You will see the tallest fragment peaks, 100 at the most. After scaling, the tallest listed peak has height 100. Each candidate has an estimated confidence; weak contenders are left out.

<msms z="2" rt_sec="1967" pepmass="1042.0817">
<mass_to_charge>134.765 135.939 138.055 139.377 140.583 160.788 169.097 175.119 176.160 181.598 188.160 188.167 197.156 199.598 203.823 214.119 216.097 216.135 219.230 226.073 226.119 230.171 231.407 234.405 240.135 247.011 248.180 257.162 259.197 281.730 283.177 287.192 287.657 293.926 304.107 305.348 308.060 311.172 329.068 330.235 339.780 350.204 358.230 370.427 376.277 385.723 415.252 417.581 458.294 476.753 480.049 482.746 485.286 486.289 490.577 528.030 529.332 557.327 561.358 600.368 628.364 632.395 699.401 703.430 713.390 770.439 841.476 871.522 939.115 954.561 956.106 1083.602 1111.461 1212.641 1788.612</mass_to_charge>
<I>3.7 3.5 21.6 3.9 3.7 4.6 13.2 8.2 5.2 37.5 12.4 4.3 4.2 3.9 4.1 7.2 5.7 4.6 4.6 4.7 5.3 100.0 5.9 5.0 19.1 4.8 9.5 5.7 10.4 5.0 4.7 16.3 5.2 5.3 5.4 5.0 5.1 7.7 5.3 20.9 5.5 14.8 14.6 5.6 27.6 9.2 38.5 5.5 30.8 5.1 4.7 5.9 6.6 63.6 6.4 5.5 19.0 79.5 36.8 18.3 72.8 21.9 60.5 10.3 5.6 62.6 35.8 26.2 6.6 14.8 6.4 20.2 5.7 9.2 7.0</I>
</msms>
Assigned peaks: 376.277: y1+, 561.358: y3+, 632.395: y4+, 703.430: y5+, 871.522: y7+, 287.192: b1+, 358.230: b2+, 415.252: b3+, 486.289: b4+, 557.327: b5+, 628.364: b6+, 699.401: b7+, 770.439: b8+, 841.476: b9+, 954.561: b10+, 1083.602: b11+, 1212.641: b12+, 259.197: a1+, 330.235: a2+, 458.294: a4+, 529.332: a5+, 600.368: a6+, 169.097: internal PA, 214.119: internal AAA, 240.135: internal PAA, 311.172: internal PAAA, 230.171: tag ion
Likeliest peptide: [TMT6plex]-GAGAAAAAALEEPAAAGQK[TMT6plex]
Chance of being right: 99%
Modifications: a TMT 6/10/11-plex tag on the N-terminus and a TMT 6/10/11-plex tag on K19 | Chemical formula: C84[13C]8H153N23[15N]2O29 | Theoretical neutral mass: 2082.1475 Da | Error: +0.6 ppm | Matched intensity: 73% | Bond coverage: 16 of 18 | Species: Rattus norvegicus | Precursor neutral mass: 2082.149 Da

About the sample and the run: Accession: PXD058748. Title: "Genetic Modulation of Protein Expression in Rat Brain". The sample comes from Rattus norvegicus. Recorded for this sample: material: whole brain. Proteolytic enzyme: trypsin. Instrument = Orbitrap Fusion; fragmentation = HCD.